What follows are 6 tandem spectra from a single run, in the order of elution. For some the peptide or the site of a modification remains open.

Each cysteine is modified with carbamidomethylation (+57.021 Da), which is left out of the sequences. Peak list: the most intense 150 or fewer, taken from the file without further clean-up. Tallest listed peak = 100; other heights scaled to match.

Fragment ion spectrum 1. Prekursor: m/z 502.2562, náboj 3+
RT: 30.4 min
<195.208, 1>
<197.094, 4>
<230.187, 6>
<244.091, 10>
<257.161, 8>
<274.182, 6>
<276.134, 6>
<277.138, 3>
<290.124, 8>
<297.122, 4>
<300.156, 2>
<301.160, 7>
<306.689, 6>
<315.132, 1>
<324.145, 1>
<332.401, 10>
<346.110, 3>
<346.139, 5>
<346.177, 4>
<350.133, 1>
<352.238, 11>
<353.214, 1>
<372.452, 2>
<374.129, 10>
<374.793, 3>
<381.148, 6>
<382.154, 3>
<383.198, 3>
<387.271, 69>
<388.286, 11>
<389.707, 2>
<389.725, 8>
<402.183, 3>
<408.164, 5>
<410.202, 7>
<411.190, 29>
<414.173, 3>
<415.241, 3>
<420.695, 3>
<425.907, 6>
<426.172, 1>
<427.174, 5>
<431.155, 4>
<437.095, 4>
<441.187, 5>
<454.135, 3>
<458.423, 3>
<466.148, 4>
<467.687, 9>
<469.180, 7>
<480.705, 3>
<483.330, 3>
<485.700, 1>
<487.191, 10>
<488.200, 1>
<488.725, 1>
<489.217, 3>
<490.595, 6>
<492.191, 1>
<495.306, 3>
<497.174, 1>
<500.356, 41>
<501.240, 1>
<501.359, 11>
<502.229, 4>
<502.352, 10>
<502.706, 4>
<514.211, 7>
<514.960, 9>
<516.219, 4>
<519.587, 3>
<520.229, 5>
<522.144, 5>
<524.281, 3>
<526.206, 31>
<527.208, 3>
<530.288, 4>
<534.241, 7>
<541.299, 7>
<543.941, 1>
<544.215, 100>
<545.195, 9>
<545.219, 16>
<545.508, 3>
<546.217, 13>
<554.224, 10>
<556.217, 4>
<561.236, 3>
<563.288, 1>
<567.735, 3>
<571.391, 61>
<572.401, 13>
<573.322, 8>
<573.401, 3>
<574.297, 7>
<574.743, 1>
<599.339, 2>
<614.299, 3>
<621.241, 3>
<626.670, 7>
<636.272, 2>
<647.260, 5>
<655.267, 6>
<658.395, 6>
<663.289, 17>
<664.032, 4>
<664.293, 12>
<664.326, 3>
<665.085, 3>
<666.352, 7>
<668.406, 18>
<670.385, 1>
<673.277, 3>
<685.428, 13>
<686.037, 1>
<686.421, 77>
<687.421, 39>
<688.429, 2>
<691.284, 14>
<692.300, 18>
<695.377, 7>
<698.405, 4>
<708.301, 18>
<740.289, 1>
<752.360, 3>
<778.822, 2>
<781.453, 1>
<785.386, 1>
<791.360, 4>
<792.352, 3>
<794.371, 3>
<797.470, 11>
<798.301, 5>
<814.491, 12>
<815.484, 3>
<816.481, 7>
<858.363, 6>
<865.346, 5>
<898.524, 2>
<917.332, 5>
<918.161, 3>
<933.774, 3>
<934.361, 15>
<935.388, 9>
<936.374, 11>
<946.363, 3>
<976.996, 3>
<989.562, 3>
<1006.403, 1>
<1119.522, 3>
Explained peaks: 244.091 [int(QN[Deamidated])]; 257.161 [y2-NH3]; 276.134 [int(FQ)]; 300.156 [int(N[Deamidated]AL)]; 315.132 [int(QN[Deamidated]A)]; 346.139 [b6 2+]; 350.133 [int(GEY)]; 387.271 [y3]; 467.687 [b8 2+]; 469.180 [b4-H2O]; 483.330 [y4-NH3]; 487.191 [b4]; 500.356 [y4]; 501.359 [y4 isotope]; 516.219 [a5]; 526.206 [b5-H2O]; 527.208 [b5-H2O isotope]; 544.215 [b5]; 545.219 [b5 isotope]; 571.391 [y5]; 663.289 [a6]; 664.293 [a6 isotope]; 673.277 [b6-H2O]; 686.421 [y6]; 687.421 [y6 isotope]; 688.429 [y6 2nd isotope]; 691.284 [b6]; 917.332 [b8-NH3]; 934.361 [b8]
Proposed peptide: HGEYGFQN[Deamidated]ALIVR
How sure: 90%
Competing matches: HGEYGFQ[Deamidated]NALIVR, probability 10%

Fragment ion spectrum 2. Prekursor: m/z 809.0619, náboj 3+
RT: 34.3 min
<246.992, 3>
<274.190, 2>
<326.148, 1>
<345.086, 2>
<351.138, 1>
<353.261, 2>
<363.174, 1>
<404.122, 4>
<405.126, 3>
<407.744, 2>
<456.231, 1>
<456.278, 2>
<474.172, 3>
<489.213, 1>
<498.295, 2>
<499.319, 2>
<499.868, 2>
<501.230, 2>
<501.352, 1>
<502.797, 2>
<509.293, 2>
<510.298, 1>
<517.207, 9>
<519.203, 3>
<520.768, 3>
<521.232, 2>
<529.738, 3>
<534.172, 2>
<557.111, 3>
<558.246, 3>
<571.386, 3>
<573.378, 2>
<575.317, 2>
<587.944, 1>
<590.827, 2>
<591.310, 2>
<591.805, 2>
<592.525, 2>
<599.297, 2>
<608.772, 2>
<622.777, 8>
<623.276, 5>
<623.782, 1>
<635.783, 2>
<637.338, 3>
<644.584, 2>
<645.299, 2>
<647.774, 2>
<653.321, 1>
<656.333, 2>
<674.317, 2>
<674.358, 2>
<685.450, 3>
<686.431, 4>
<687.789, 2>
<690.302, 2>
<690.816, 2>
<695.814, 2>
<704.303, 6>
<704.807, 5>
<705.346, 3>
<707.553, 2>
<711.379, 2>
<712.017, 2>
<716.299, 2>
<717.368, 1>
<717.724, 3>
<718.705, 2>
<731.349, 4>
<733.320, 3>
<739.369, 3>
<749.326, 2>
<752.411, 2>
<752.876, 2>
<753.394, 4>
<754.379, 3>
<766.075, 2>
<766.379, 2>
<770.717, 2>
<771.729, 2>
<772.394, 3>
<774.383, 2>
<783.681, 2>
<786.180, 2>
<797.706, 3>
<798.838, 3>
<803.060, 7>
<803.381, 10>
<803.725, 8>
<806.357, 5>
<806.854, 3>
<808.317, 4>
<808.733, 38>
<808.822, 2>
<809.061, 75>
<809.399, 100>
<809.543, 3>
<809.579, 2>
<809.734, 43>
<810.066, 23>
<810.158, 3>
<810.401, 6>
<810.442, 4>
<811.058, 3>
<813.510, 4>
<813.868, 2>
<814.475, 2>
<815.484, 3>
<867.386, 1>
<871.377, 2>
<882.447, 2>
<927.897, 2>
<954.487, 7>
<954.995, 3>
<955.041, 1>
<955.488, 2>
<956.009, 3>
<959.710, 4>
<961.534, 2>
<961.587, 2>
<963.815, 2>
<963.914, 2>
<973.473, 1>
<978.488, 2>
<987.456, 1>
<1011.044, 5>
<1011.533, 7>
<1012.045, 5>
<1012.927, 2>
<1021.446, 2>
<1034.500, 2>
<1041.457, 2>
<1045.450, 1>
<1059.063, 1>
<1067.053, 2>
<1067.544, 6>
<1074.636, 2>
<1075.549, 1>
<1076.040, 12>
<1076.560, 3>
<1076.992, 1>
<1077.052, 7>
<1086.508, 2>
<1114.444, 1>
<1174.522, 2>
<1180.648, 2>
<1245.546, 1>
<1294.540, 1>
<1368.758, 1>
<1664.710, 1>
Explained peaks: 274.190 [y2]; 404.122 [b3]; 407.744 [y7 2+]; 489.213 [a4]; 517.207 [b4]; 521.232 [b8-NH3 2+]; 529.738 [b8 2+]; 558.246 [b9 2+]; 571.386 [y5]; 591.310 [y10 2+]; 622.777 [b10 2+]; 623.276 [b10 2+ isotope]; 623.782 [b10 2+ 2nd isotope]; 686.431 [y6]; 704.303 [b11 2+]; 704.807 [b11 2+ isotope]; 752.876 [y13 2+]; 803.060 [parent-H2O 3+]; 803.381 [parent-NH3 3+]; 806.357 [b13 2+]; 806.854 [b13 2+ isotope]; 809.061 [parent 3+]; 809.399 [parent 3+ isotope]; 809.734 [parent 3+ 2nd isotope]; 810.066 [parent 3+ 3rd isotope]; 814.475 [y7]; 927.897 [b15 2+]; 961.534 [y8]; 1011.533 [y17 2+]; 1041.457 [b8-NH3]; 1067.053 [y18-H2O 2+]; 1067.544 [y18-NH3 2+]; 1076.040 [y18 2+]
Proposed peptide: NCELFEKHGEYGFQN[Deamidated]ALIVR
How sure: 90%
Competing matches: NCELFEKHGEYGFQNALIVR via the M+1 peak, probability 5%

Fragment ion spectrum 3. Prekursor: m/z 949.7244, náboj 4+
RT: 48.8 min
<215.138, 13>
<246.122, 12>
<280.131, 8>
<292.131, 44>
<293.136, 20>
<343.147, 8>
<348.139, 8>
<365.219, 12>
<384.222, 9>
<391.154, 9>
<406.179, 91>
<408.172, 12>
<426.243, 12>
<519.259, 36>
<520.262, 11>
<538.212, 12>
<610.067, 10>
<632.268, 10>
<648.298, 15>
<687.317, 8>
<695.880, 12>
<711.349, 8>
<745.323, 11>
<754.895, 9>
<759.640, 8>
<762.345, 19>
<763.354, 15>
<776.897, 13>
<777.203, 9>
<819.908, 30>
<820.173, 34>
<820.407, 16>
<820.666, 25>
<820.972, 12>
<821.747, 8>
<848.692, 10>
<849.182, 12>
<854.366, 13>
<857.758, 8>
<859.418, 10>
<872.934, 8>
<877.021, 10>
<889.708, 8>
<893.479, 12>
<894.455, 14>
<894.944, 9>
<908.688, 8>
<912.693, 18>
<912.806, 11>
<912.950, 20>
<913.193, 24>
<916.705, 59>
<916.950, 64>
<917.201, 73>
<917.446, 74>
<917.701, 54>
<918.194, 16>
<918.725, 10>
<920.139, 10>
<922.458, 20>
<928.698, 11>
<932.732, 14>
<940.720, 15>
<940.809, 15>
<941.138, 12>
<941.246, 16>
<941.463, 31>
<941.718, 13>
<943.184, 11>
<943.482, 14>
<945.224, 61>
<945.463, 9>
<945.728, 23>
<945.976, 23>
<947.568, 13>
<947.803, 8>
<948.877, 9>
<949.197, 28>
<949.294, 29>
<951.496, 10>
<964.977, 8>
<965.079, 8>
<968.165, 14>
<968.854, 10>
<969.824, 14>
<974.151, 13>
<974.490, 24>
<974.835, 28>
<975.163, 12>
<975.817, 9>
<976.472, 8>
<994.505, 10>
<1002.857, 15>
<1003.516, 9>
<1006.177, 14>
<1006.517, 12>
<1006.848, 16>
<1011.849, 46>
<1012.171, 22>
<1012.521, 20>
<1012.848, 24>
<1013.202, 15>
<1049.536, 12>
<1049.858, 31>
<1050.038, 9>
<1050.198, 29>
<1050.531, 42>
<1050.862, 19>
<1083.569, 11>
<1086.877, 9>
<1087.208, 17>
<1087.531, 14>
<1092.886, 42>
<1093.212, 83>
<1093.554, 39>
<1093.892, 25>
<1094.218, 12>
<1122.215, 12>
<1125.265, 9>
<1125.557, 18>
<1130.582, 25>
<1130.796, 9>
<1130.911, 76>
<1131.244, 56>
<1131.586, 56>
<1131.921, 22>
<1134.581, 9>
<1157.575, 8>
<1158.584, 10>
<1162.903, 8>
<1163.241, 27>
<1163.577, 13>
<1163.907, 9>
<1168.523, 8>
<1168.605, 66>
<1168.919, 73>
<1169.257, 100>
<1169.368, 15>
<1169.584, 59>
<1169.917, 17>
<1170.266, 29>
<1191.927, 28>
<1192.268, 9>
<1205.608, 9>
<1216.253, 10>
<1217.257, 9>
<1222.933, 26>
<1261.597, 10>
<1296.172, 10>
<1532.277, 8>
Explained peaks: 215.138 [b2]; 292.131 [y2]; 293.136 [y2 isotope]; 384.222 [int(LAQA)]; 406.179 [y3]; 519.259 [y4]; 520.262 [y4 isotope]; 648.298 [y5]; 687.317 [b6]; 745.323 [y6-NH3]; 762.345 [y6]; 763.354 [y6 isotope]; 821.747 [b22 3+]; 945.224 [parent-NH3 4+]; 974.151 [b26 3+]; 974.490 [b26 3+ isotope]; 976.472 [y8]; 1011.849 [b27 3+]; 1049.858 [b28 3+]; 1050.198 [b28 3+ isotope]; 1050.531 [b28 3+ 2nd isotope]; 1050.862 [b28 3+ 3rd isotope]; 1092.886 [b29 3+]; 1093.212 [b29 3+ isotope]; 1093.554 [b29 3+ 2nd isotope]; 1093.892 [b29 3+ 3rd isotope]; 1130.582 [b30 3+]; 1130.911 [b30 3+ isotope]; 1131.244 [b30 3+ 2nd isotope]; 1131.586 [b30 3+ 3rd isotope]; 1261.597 [y22-NH3 2+]
Proposed peptide: TIDDLEEKLAQAKEENVGLHQTLDQTLNELNCI via the M+1 peak
How sure: 65%
Competing matches: TIDDLEEKLAQAKEEN[Deamidated]VGLHQTLDQTLNELNCI, probability 10%

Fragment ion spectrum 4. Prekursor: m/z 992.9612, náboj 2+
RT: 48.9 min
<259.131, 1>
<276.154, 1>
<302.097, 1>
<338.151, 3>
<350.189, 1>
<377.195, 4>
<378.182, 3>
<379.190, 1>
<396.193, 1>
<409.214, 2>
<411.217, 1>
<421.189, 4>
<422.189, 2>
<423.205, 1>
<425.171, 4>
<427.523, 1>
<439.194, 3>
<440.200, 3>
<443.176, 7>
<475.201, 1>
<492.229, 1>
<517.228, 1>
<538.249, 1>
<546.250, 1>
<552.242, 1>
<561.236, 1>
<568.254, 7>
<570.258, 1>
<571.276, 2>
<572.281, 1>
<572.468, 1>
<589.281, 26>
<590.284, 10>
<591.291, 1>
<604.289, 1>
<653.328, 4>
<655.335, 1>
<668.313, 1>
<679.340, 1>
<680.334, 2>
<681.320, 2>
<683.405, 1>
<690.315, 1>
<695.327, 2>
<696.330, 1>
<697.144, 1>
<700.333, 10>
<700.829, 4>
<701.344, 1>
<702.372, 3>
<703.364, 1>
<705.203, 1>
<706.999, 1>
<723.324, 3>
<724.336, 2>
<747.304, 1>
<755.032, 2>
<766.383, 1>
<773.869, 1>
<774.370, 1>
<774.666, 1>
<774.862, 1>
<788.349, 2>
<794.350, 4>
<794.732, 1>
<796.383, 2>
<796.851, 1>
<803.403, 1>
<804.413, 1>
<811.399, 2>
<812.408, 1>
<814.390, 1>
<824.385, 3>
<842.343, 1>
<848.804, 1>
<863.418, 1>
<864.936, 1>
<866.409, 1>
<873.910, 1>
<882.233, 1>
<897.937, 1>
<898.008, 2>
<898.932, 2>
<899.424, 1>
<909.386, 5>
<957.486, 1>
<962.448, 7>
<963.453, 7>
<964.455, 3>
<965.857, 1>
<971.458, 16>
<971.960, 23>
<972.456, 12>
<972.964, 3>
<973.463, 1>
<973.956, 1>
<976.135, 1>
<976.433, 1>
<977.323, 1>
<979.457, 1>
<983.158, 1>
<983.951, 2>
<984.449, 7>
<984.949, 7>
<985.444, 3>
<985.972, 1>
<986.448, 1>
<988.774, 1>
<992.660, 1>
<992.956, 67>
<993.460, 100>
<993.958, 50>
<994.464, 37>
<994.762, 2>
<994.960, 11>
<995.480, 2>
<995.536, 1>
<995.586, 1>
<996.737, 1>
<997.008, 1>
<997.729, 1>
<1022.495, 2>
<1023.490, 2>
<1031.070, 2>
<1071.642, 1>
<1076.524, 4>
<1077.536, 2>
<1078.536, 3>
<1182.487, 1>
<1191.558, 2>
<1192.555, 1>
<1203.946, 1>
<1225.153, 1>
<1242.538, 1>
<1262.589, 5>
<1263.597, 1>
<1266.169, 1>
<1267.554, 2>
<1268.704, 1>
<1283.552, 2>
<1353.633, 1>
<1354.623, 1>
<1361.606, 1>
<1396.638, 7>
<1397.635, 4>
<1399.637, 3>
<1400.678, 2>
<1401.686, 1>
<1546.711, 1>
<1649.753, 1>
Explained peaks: 259.131 [y2-NH3]; 276.154 [y2]; 338.151 [b2]; 377.195 [y3]; 378.182 [int(FTF-H2O)]; 396.193 [int(FTF)]; 421.189 [b3-H2O]; 422.189 [b3-H2O isotope]; 439.194 [b3]; 443.176 [int(PDTE)]; 475.201 [y4-NH3]; 492.229 [y4]; 568.254 [b4-H2O]; 571.276 [y5-H2O]; 572.281 [y5-H2O isotope]; 589.281 [y5]; 590.284 [y5 isotope]; 591.291 [y5 2nd isotope]; 695.327 [a5]; 696.330 [a5 isotope]; 700.333 [y12 2+]; 700.829 [y12 2+ isotope]; 702.372 [y6]; 723.324 [b5]; 773.869 [y13 2+]; 774.370 [y13 2+ isotope]; 794.350 [b6]; 803.403 [y7]; 824.385 [y14 2+]; 897.937 [y15 2+]; 909.386 [b7]; 963.453 [y8]; 964.455 [y8 isotope]; 983.951 [parent-H2O 2+]; 984.449 [parent-NH3 2+]; 984.949 [parent-NH3 2+ isotope]; 985.444 [parent-NH3 2+ 2nd isotope]; 992.956 [parent 2+]; 993.460 [parent 2+ isotope]; 993.958 [parent 2+ 2nd isotope]; 994.464 [parent 2+ 3rd isotope]; 1076.524 [y9]; 1077.536 [y9 isotope]; 1182.487 [b9]; 1191.558 [y10]; 1192.555 [y10 isotope]; 1262.589 [y11]; 1263.597 [y11 isotope]; 1283.552 [b10]; 1396.638 [b11]; 1397.635 [b11 isotope]; 1399.637 [y12]; 1546.711 [y13]
Proposed peptide: [Carbamyl]-FFTFHADICTLPDTEK
How sure: 85%
Competing matches: none

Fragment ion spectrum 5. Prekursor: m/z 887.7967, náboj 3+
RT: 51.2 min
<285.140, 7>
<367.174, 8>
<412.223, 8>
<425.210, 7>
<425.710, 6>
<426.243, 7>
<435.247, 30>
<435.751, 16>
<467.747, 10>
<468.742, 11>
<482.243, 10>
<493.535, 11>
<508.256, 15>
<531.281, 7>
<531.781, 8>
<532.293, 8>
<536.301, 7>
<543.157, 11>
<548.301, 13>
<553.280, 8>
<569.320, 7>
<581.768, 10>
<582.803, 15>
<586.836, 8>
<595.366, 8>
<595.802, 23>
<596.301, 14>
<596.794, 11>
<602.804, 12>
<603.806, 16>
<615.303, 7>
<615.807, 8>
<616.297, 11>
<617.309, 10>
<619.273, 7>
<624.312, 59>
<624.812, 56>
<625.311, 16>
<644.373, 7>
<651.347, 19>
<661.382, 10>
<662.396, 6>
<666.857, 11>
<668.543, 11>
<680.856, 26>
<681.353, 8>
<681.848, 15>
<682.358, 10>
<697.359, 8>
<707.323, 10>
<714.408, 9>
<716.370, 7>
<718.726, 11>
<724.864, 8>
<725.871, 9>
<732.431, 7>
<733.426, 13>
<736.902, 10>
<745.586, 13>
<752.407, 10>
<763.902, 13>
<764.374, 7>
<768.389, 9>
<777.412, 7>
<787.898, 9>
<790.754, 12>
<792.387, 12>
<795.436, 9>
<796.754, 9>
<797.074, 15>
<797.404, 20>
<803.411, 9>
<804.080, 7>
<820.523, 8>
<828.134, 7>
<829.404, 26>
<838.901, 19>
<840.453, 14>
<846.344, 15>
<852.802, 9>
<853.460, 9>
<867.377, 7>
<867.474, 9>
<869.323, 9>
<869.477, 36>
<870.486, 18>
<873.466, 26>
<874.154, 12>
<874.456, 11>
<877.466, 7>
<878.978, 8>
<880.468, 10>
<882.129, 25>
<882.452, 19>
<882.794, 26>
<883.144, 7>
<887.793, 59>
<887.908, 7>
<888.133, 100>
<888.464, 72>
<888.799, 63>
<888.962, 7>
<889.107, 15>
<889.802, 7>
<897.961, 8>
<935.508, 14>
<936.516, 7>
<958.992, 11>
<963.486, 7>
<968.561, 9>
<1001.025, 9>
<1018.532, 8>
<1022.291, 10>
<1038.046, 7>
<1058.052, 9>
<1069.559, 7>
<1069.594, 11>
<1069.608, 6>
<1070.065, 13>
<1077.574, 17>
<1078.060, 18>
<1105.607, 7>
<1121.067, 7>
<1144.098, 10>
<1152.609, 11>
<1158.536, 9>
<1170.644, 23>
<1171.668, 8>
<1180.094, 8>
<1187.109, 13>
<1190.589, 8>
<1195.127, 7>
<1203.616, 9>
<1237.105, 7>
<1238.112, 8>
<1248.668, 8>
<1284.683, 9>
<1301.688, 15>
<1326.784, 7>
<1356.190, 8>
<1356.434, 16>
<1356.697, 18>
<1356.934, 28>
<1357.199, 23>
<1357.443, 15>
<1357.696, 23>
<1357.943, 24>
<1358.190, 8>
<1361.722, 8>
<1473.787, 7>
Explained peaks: 425.210 [b7 2+]; 425.710 [b7 2+ isotope]; 426.243 [y8-H2O 2+]; 435.247 [y8 2+]; 435.751 [y8 2+ isotope]; 508.256 [b4]; 531.281 [b9 2+]; 531.781 [b9 2+ isotope]; 548.301 [y5]; 595.802 [b10 2+]; 596.301 [b10 2+ isotope]; 615.303 [b11-H2O 2+]; 615.807 [b11-H2O 2+ isotope]; 624.312 [b11 2+]; 624.812 [b11 2+ isotope]; 625.311 [b11 2+ 2nd isotope]; 644.373 [y6-NH3]; 651.347 [y12 2+]; 661.382 [y6]; 680.856 [b12 2+]; 681.353 [b12 2+ isotope]; 714.408 [y7-H2O]; 732.431 [y7]; 787.898 [b14-H2O 2+]; 792.387 [b6]; 869.477 [y8]; 870.486 [y8 isotope]; 882.129 [parent-NH3 3+]; 887.793 [parent 3+]; 888.133 [parent 3+ isotope]; 888.464 [parent 3+ 2nd isotope]; 888.799 [parent 3+ 3rd isotope]; 935.508 [y18 2+]; 968.561 [y9]; 1069.594 [y10]; 1077.574 [y20 2+]; 1170.644 [y11]; 1190.589 [b10]; 1203.616 [y22 2+]; 1284.683 [y12-NH3]; 1301.688 [y12]
Proposed peptide: [Carbamyl]-VIHDHFGIVEGLMTTVHAITATQK
How sure: 60%
Competing matches: none

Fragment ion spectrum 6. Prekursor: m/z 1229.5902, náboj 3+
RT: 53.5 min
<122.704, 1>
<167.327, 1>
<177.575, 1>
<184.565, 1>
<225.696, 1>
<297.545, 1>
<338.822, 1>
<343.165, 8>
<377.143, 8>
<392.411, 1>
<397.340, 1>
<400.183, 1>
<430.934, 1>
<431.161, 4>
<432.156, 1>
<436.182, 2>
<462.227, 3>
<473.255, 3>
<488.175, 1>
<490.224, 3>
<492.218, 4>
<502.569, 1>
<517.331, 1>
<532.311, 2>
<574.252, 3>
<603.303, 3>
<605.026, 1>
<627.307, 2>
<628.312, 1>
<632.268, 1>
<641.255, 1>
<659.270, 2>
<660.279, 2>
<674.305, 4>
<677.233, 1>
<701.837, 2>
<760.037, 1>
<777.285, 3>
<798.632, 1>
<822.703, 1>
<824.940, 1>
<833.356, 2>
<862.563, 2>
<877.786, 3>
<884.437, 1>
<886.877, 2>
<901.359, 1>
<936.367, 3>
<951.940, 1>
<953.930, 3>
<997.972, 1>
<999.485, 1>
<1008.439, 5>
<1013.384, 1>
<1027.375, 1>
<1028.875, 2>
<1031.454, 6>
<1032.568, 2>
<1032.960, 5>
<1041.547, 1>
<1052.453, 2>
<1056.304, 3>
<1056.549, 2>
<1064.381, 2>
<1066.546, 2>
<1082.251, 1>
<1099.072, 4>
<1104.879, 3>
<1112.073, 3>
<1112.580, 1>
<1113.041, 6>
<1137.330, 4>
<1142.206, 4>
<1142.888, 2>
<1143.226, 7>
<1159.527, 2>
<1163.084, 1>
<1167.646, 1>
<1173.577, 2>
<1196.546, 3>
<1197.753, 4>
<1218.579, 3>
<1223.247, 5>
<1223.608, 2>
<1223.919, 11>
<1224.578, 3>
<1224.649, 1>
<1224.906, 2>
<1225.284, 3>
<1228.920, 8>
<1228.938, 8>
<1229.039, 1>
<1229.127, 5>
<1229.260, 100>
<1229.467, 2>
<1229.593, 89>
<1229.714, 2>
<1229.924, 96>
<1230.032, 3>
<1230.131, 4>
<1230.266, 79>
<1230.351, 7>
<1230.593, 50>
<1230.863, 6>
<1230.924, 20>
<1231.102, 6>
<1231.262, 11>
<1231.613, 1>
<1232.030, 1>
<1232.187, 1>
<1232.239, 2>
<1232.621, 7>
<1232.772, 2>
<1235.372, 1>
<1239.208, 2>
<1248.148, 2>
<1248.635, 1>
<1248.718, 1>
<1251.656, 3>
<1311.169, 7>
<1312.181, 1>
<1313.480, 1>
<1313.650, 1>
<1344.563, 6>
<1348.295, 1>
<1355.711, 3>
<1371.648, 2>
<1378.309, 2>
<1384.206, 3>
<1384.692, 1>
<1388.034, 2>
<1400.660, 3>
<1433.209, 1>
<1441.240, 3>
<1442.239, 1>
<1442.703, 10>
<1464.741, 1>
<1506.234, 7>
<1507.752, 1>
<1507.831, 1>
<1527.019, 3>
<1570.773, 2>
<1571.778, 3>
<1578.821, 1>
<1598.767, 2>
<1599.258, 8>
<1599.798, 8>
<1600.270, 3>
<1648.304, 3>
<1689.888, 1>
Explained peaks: 377.143 [b3]; 490.224 [b4]; 627.307 [y5]; 628.312 [y5 isotope]; 659.270 [b6-NH3]; 660.279 [b6-NH3 isotope]; 901.359 [b8-H2O]; 1031.454 [y8]; 1159.527 [y9]; 1223.247 [parent-H2O 3+]; 1223.608 [parent-NH3 3+]; 1229.260 [parent 3+]; 1229.593 [parent 3+ isotope]; 1229.924 [parent 3+ 2nd isotope]; 1230.266 [parent 3+ 3rd isotope]; 1384.206 [y23 2+]; 1400.660 [y11]; 1441.240 [y24 2+]; 1598.767 [y27 2+]; 1599.258 [y27 2+ isotope]
Proposed peptide: FNDLGEENFQGLVLIAFSQYLQQCPFDEHVK via the M+1 peak
How sure: 40%
Competing matches: FNDLGEEN[Deamidated]FQGLVLIAFSQYLQQCPFDEHVK, probability 25%; FNDLGEENFQGLVLIAFSQ[Deamidated]YLQQCPFDEHVK, probability 10%; FNDLGEENFQ[Deamidated]GLVLIAFSQYLQQCPFDEHVK, probability 10%

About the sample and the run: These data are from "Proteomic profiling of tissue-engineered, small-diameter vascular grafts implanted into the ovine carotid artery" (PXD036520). The sample comes from Ovis aries. Proteomic profiling of biodegradable small-diameter tissue-engineered vascular grafts explanted from the sheep carotid artery after long-term implantation, to find molecular signatures of graft remodelling or failure. Grafts are compared with intact contralateral carotid arteries from the same animals. Digestion was done with trypsin. The mass spectrometer was timsTOF Pro.